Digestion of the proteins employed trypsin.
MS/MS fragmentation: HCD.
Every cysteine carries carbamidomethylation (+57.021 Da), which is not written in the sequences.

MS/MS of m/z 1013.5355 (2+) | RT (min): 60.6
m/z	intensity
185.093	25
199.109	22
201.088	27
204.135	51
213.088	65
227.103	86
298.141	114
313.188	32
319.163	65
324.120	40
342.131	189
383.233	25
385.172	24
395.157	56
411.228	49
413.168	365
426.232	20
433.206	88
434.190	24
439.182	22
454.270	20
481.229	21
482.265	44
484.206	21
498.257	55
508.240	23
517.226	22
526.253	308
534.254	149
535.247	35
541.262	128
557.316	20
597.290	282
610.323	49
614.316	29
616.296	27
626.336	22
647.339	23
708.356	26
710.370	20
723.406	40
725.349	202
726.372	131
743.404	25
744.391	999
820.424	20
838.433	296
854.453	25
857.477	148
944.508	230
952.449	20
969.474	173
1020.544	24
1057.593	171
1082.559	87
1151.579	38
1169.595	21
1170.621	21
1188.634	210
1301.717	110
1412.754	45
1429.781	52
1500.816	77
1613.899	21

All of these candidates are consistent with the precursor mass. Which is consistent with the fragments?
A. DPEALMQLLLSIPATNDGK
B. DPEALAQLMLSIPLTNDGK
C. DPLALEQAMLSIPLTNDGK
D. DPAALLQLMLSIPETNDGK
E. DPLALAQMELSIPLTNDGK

DPEALAQLMLSIPLTNDGK, listed as B. How many b and y ions match? 10 for A, 24 for B, 15 for C, 5 for D and 13 for E.

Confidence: near certain
Annotation: 185.093 a2+, 199.109 internal-PE-CO, 201.088 internal-EA, 204.135 y2+, 213.088 b2+, 227.103 internal-PE, 298.141 internal-PEA, 313.188 internal-LAQ, 319.163 y3+, 324.120 b3-H2O+, 342.131 b3+, 385.172 a4+, 395.157 b4-H2O+, 411.228 internal-PEAL, 413.168 b4+, 433.206 y4+, 482.265 internal-PEALA, 498.257 a5+, 508.240 b5-H2O+, 517.226 y5-NH3+, 526.253 b5+, 534.254 y5+, 541.262 internal-PLTND, 597.290 b6+, 610.323 internal-PEALAQ, 647.339 y6+, 725.349 b7+, 744.391 y7+, 820.424 b8-H2O+, 838.433 b8+, 857.477 y8+, 944.508 y9+, 952.449 b9-NH3+, 969.474 b9+, 1057.593 y10+, 1082.559 b10+, 1151.579 b11-H2O+, 1169.595 b11+, 1170.621 y11-H2O+, 1188.634 y11+, 1301.717 y12+, 1412.754 y13-NH3+, 1429.781 y13+, 1500.816 y14+, 1613.899 y15+